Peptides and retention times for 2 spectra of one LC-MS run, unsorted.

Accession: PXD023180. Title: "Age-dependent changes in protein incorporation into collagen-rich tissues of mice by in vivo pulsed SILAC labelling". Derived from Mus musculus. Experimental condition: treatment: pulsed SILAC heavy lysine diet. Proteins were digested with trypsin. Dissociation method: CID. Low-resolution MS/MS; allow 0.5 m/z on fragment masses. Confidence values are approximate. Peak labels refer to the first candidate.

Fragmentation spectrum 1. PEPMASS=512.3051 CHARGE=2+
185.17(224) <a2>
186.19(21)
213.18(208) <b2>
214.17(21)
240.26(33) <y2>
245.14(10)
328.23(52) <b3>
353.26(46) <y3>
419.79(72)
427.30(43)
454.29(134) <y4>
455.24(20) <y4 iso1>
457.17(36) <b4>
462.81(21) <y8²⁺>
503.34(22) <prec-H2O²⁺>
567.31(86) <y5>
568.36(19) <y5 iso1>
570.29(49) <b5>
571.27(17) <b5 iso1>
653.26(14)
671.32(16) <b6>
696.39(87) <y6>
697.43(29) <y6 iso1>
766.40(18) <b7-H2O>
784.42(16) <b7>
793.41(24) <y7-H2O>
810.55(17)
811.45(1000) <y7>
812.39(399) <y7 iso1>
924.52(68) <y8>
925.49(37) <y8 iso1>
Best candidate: VLDELTLSK[+6.0201] [very high, 99%]
Eluted at 44.1 min

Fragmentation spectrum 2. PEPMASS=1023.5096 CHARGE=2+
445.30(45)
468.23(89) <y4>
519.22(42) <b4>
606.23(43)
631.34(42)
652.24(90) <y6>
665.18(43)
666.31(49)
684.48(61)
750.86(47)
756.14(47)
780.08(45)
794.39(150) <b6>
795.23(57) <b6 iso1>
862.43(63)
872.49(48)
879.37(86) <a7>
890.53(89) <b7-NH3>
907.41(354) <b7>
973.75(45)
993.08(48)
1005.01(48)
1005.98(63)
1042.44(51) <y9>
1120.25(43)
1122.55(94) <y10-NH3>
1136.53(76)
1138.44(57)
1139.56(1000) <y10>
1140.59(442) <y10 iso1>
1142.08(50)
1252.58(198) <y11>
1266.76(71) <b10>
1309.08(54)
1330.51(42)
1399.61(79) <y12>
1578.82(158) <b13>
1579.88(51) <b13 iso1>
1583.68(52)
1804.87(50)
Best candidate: IEFEQFLPMMQAISNNK[+6.0201] [very high, 99%]
Eluted at 72.2 min